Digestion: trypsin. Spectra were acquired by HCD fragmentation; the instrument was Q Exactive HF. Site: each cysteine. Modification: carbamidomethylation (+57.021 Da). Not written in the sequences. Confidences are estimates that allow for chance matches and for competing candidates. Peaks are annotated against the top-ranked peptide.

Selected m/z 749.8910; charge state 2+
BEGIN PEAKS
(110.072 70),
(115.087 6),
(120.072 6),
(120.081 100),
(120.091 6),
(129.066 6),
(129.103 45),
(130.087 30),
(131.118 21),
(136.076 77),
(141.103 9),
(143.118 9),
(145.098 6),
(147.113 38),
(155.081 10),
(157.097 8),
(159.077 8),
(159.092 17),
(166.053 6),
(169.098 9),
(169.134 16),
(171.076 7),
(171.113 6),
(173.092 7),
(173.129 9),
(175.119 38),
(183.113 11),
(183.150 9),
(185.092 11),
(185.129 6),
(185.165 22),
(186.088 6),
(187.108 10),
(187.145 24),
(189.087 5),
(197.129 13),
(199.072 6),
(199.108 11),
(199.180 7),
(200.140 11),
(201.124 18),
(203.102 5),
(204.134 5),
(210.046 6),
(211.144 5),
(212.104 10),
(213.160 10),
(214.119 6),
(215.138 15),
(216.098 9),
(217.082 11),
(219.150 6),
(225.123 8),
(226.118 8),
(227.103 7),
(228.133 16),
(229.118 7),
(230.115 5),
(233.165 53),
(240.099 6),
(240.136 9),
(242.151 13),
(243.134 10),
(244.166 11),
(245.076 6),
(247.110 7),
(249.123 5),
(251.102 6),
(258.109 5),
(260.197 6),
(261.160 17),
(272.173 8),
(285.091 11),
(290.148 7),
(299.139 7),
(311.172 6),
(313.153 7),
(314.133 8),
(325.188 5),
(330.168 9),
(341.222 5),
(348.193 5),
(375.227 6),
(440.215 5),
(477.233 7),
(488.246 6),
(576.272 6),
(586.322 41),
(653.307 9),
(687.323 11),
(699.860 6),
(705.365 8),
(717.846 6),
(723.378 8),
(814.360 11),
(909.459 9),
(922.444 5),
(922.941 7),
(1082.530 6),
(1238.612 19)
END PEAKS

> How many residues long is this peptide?
The peptide has 12 residues.

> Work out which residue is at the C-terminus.
K (lysine).

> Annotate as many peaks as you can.
| m/z | ion |
|---|---|
| 147.11 | y1 |
| 375.23 | y3 |
| 586.32 | y5 |
| 723.38 | y6 |
| 909.46 | y7 |
| 1238.61 | y10 |
| 261.16 | b2 |
| 348.19 | b3 |
| 477.23 | b4 |
| 129.10 | y1-H2O |
| 130.09 | y1-NH3 |
| 705.37 | y6-H2O |
| 233.17 | a2 |
| 325.19 | int. PNI |
| 330.17 | int. ISE |
| 440.22 | int. PNID |
| 110.07 | H immonium |
| 120.08 | F immonium |
| 159.09 | W immonium |

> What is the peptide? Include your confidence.
FISEIWHPNIDK (secure, 99%)

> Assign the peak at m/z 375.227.
At m/z 375.227: y3, corresponding to the last 3 residues (IDK), charge 1+.

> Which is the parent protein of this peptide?
Probable ubiquitin-conjugating enzyme E2 7 (ubc-7, P34477, Caenorhabditis elegans), residues 72 to 83.

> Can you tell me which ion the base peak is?
The signal at m/z 120.081 corresponds to F immonium, namely the immonium ion of phenylalanine.